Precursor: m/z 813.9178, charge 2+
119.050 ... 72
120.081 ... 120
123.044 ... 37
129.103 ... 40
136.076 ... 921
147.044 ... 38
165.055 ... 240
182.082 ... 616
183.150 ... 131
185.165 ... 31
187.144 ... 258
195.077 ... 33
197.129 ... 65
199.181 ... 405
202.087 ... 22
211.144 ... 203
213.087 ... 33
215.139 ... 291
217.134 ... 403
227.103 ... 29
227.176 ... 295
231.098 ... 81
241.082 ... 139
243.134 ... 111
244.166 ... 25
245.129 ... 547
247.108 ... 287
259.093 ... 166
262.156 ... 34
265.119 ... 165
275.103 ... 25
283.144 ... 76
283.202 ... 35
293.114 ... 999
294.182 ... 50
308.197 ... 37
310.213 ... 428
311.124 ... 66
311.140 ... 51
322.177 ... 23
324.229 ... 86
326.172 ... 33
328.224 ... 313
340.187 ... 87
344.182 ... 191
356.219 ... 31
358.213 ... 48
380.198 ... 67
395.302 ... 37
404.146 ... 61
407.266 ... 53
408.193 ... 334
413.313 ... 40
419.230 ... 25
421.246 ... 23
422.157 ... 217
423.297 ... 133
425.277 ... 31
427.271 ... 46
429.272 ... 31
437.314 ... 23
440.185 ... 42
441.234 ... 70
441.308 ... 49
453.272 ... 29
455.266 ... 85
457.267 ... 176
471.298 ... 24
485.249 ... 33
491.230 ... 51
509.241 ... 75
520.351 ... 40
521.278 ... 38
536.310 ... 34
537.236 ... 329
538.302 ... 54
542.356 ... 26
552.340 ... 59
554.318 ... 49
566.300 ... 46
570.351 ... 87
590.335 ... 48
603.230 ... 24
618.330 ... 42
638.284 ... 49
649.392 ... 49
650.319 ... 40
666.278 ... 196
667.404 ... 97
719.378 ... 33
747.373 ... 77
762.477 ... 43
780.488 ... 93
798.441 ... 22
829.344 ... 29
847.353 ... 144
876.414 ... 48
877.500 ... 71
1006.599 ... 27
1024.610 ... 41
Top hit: IITIEPLPFYEEY
Chance of being right: 0.99
Chemical formula: C80H115N13O23
Precursor error: -1.1 ppm
Explained intensity: 80%
Bonds covered: 9 of 12
Protein: 60S ribosomal protein L21 (PF3D7_1426000, Q8ILK3)
Species: Plasmodium falciparum
Order taken from the database: P8-F9, Y10-E11
Peaks accounted for: 293.114 y2-H2O | 136.076 Y immonium | 182.082 y1 | 245.129 int PF | 310.213 b3-H2O | 199.181 a2 | 217.134 int PF-CO | 408.193 int PFY | 537.236 int PFYE | 328.224 b3 | 227.176 b2 | 215.139 int IT | 187.144 int IT-CO | 422.157 y3-H2O | 211.144 int PL | 666.278 int PFYEE | 344.182 int TIE | 457.267 int ITIE | 259.093 int EE | 847.353 y6 | 241.082 int EE-H2O | 423.297 b4-H2O | 183.150 int PL-CO | 120.081 F immonium | 243.134 int IE | 667.404 b6 | 780.488 b7 | 570.351 b5 | 340.187 int IEP | 455.266 int PLPF | 231.098 int EE-CO | 747.373 int PLPFYE | 283.144 int FY-CO | 441.234 int TIEP | 311.124 y2 | 197.129 int IT-H2O | 552.340 b5-H2O | 311.140 int FY | 649.392 b6-H2O | 441.308 b4 | 358.213 int LPF | 762.477 b7-H2O | 440.185 int FYE | 618.330 int PLPFY | 1024.610 b9 | 413.313 a4 | 521.278 int LPFY | 308.197 int PLP | 326.172 int TIE-H2O | 227.103 int EP | 453.272 int IEPL | 829.344 y6-H2O | 1006.599 b9-H2O | 542.356 a5 | 603.230 y4 | 322.177 int IEP-H2O

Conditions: Organism(s): Plasmodium falciparum 3D7. Recorded for this sample: strain: 3D7; genotype: PfMed31 HA-tagged; treatment: bait: PfMed31-HA. Digest: trypsin. Source instrument: Q Exactive.